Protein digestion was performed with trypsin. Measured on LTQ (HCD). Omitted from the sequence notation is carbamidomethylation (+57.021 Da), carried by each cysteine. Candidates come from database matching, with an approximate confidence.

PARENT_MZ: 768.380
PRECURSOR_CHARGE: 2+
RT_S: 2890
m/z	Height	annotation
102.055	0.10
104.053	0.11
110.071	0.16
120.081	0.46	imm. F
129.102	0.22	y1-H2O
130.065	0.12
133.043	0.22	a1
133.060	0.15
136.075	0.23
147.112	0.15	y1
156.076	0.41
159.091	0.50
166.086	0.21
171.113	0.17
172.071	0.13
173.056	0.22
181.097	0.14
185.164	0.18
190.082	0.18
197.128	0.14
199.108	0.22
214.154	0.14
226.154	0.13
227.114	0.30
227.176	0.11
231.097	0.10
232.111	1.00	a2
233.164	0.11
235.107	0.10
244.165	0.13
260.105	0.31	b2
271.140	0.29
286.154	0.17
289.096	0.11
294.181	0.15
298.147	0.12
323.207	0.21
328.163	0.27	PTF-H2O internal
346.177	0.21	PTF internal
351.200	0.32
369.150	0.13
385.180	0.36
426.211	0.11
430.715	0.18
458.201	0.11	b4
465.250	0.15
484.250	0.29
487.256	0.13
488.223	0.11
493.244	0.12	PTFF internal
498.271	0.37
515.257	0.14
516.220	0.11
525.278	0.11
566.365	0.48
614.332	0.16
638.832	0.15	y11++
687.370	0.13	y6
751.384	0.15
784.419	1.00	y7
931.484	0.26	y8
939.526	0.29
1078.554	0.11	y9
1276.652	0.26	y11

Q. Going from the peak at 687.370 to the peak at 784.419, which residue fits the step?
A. The two peaks differ by 97.049; this matches proline (P), residue mass 97.053.

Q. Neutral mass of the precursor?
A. 1534.745 Da, from (m/z − 1.00728) × 2.

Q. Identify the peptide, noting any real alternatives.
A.
1. CVPTFFPPDLQSK | confident, 99%

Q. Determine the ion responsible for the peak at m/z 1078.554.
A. At m/z 1078.554: y9, corresponding to the last 9 residues (FFPPDLQSK), charge 1+.

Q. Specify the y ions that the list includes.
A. y1, y6, y7, y8, y9 and y11.